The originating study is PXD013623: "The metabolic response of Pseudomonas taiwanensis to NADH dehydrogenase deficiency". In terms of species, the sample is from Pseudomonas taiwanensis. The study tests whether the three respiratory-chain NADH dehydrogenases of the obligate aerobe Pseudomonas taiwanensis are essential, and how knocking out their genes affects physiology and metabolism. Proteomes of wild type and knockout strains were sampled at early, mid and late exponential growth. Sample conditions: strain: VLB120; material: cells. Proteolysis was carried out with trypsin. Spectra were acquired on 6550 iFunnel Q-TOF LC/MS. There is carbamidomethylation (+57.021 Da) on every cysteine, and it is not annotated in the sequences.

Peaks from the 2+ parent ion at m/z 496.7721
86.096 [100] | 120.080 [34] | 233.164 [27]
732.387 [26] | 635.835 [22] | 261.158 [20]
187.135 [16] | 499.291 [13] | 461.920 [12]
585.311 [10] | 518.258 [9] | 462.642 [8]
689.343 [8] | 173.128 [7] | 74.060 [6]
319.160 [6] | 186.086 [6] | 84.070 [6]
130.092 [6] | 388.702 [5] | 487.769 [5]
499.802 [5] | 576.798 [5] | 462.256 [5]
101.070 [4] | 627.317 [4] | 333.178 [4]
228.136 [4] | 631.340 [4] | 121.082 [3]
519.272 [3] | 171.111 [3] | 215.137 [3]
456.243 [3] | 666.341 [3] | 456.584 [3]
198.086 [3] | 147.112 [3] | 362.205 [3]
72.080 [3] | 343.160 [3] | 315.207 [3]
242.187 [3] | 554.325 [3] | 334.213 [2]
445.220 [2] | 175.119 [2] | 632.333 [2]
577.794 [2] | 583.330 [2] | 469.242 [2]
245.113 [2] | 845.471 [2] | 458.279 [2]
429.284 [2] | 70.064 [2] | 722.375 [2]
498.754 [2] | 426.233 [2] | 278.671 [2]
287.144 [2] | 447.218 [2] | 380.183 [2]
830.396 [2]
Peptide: FLTLANADK (prob. 0.99)
Modified residues: none; Elemental formula: C45H73N11O14; Monoisotopic mass: 991.5338 Da; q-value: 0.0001; Precursor neutral mass: 991.530 Da
Interpreted peaks: y1 at 147.112 | y3 at 333.178 | y4 at 447.218 | y5 at 518.258 | y6 at 631.340 | y7 at 732.387 | y8 at 845.471 | b2 at 261.158 | b3 at 362.205 | y2-NH3 at 245.113 | a2 at 233.164 | a3 at 334.213 | prec-H2O(2+) at 487.769 | internal AN at 186.086 | internal LT at 215.137 | Imm-T at 74.060 | Imm-L/I at 86.096 | Imm-F at 120.080